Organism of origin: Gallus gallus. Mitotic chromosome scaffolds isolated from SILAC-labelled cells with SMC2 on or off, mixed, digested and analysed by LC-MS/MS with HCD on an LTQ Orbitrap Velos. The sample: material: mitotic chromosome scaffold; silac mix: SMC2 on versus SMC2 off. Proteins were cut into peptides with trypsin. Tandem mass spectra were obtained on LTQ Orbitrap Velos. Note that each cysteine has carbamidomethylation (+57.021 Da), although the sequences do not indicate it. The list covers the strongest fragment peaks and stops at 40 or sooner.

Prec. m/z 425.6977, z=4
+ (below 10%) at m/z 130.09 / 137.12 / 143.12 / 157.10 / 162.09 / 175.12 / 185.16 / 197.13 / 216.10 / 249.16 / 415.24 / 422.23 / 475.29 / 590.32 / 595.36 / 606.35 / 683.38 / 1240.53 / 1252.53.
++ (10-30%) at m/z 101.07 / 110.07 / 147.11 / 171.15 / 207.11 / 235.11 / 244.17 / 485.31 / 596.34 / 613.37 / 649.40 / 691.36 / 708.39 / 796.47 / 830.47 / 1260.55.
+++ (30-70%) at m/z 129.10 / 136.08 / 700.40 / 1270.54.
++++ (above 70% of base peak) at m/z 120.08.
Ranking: unidentified